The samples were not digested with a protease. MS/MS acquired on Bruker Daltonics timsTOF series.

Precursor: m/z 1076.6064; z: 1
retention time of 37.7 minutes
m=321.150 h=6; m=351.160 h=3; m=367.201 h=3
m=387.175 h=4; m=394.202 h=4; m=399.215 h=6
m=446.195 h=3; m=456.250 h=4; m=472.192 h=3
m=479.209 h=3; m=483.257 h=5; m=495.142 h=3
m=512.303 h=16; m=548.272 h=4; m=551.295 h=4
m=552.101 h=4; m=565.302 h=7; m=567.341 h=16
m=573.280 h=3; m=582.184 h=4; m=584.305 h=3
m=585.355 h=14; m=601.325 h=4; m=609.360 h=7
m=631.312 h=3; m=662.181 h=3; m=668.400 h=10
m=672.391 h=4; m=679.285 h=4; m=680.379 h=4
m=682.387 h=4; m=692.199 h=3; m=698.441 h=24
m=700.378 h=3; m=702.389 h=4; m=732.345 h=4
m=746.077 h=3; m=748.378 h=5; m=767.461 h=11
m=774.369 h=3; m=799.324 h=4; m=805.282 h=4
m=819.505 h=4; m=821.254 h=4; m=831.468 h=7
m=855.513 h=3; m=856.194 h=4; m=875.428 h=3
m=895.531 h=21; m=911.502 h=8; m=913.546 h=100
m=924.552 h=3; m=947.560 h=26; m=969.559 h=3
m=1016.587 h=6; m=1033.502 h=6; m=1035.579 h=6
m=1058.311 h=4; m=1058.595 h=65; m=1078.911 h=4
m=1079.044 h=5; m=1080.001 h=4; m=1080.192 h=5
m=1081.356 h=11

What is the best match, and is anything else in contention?
EVIGLLGGRY
Conf.: high, 99%

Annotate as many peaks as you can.
1058.595: precursor-H2O
947.560: y9
895.531: b9
512.303: b5
565.302: y5
831.468: y8-NH3
399.215: b4
548.272: y5-NH3
682.387: b7

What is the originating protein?
Deubiquitinase MYSM1 (MYSM1, Q5VVJ2), residues 597 to 606.

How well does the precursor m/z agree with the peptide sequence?
The m/z calculates to 1076.6099, so the error is -3.2 ppm.